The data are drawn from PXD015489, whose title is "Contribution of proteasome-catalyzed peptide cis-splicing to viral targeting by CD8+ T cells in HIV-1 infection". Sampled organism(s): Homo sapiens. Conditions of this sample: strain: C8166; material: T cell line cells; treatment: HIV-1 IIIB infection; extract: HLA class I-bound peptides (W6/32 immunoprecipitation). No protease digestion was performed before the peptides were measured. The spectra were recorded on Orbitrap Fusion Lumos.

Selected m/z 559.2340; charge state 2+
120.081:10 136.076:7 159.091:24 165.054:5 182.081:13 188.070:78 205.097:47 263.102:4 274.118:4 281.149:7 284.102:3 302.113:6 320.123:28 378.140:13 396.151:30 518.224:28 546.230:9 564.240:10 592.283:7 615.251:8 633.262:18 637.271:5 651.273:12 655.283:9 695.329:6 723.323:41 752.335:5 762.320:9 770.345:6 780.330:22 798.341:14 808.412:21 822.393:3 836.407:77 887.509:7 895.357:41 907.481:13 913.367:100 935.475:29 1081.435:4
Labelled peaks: 120.081 F immonium, 159.091 W immonium, 205.097 y1, 263.102 int. FD, 302.113 y2-H2O, 320.123 y2, 378.140 b3-H2O, 396.151 b3, 518.224 int. PASFD, 546.230 b5-H2O, 564.240 b5, 633.262 b6-H2O, 651.273 b6, 770.345 a7, 780.330 b7-H2O, 798.341 b7, 895.357 b8-H2O, 913.367 b8
Hits: {"EEHPASFDW": 0.99}
Modifications: none; Formula: C51H64N12O17; Theoretical neutral mass: 1116.4512 Da; Mass error: +2.0 ppm; Matched intensity: 54%; Bond coverage: 5 of 8; Measured neutral mass: 1116.453 Da; Order not fixed by the main ion series: E1-H3, P4-A5